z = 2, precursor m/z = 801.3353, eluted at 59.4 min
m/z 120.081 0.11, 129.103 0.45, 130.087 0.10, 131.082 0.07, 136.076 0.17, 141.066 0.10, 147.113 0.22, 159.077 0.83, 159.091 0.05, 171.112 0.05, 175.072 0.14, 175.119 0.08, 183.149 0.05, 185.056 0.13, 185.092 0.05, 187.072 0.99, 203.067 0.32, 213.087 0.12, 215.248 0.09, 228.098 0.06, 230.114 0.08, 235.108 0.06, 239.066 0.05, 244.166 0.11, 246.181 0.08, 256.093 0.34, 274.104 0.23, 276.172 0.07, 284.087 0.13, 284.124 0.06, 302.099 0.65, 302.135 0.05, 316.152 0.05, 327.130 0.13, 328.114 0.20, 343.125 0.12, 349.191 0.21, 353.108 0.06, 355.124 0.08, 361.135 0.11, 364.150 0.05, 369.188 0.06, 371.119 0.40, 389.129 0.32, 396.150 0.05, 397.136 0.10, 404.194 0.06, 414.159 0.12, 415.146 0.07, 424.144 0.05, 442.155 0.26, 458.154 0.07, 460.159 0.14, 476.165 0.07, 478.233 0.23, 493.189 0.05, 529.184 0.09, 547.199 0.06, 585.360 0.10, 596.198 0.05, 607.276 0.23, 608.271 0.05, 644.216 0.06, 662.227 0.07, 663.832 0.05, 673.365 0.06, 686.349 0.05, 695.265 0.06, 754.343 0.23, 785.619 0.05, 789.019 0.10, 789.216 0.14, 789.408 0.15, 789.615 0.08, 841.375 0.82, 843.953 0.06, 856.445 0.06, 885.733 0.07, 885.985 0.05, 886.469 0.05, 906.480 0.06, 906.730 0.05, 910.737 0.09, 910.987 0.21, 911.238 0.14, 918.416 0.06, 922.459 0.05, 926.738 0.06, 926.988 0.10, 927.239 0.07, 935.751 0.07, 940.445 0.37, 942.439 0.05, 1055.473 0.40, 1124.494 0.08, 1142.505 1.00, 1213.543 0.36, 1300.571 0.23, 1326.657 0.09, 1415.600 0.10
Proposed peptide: DADSASDVSFEECVK
Probability: 0.99
PTMs: none; Chemical formula: C65H100N16O29S; Precursor mass error: -0.1 ppm; Matched intensity: 66%; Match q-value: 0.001; From protein: Uncharacterized protein (Esi_0220_0028, D8LIN1); Protein positions: 19-33; Precursor neutral mass: 1600.656 Da; Order not shown by the fragments: D1-A2
Annotation: 120.081 immonium F | 129.103 y1-H2O+ | 130.087 y1-NH3+ | 147.113 y1+ | 159.077 a2+ | 175.072 internal-DS-CO | 185.056 internal-DS-H2O | 187.072 b2+ | 203.067 internal-DS | 235.108 internal-SF | 246.181 y2+ | 274.104 a3+ | 284.087 b3-H2O+ | 284.124 internal-SDV-H2O | 302.099 b3+ | 302.135 internal-SDV | 349.191 y3+ | 361.135 a4+ | 364.150 internal-SFE | 371.119 b4-H2O+ | 389.129 b4+ | 442.155 b5-H2O+ | 478.233 y4+ | 529.184 b6-H2O+ | 547.199 b6+ | 607.276 y5+ | 644.216 b7-H2O+ | 662.227 b7+ | 754.343 y6+ | 841.375 y7+ | 940.445 y8+ | 1055.473 y9+ | 1124.494 y10-H2O+ | 1142.505 y10+ | 1213.543 y11+ | 1300.571 y12+ | 1415.600 y13+

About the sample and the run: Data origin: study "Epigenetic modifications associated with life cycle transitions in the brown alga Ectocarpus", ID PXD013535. Derived from Ectocarpus siliculosus. Recorded for this sample: strain: Ec32; material: histones from isolated nuclei; extract: acid-extracted histones, SDS-PAGE gel band, protease digest. Cleavage enzyme: trypsin. Instrument = Q Exactive HF-X; fragmentation = HCD.